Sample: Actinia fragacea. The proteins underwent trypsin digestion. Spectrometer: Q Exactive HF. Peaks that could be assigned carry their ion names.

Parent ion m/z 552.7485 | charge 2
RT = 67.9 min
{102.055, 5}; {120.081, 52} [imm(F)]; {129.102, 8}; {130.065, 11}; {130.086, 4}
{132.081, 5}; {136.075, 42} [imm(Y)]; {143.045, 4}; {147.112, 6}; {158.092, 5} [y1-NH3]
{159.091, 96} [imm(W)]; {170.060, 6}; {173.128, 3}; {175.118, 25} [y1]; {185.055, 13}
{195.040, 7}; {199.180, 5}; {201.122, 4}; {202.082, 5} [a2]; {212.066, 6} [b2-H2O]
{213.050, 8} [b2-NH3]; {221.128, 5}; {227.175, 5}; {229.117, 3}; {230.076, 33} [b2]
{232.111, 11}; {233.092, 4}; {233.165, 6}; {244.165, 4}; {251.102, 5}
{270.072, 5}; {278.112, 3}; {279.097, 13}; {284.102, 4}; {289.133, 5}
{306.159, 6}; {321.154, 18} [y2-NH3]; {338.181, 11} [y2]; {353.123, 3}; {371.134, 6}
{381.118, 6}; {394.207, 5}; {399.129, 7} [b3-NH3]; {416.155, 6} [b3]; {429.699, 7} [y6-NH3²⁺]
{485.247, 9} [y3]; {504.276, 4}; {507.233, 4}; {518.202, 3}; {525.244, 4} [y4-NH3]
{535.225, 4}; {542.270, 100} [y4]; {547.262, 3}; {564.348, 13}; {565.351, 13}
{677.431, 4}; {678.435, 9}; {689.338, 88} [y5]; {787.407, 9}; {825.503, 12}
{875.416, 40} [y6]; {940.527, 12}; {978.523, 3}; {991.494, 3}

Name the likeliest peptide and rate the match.
DNWFGFYR [0.99]